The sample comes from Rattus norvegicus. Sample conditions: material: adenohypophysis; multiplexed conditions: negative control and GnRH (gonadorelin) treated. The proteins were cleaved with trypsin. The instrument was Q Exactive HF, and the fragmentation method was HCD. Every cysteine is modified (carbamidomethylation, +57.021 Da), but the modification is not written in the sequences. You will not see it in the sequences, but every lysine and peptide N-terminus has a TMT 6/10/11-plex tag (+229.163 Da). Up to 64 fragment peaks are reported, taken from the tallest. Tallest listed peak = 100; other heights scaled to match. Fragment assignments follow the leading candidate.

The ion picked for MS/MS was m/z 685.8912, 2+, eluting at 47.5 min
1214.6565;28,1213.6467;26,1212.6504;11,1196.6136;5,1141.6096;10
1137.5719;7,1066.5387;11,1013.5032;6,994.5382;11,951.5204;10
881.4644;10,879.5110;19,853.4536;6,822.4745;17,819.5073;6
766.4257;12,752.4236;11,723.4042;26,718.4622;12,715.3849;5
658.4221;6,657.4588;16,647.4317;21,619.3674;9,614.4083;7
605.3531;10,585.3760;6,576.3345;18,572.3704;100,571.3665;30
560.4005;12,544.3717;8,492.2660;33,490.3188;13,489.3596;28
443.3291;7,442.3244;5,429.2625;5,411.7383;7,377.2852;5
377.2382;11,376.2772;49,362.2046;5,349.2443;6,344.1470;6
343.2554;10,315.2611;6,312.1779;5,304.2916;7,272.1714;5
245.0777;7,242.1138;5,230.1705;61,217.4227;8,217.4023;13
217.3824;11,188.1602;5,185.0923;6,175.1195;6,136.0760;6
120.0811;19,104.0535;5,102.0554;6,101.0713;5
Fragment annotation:
y1 376.2772
y2 490.3188
y3 619.3674
y4 766.4257
y5 879.5110
y6 994.5382
b1 377.2382
b2 492.2660
b3 605.3531
b4 752.4236
b5 881.4644
a1 349.2443
imm(E) 102.0554
imm(F) 120.0811
intact tag 230.1705
Peptide: FDLFENK
How sure: 0.99
Modified residues: only the fixed ones
Molecular formula: C59[13C]8H101N11[15N]2O17
Monoisotopic mass: 1369.7647 Da
Explained intensity: 32%
Backbone bonds with an ion: 6 of 6
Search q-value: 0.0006
Source protein: Heat shock protein HSP 90-beta (Hsp90ab1, P34058)
Residues: 341-347
Species: Rattus norvegicus
Measured neutral mass: 1369.768 Da
Peptide ends: one end was not made by the enzyme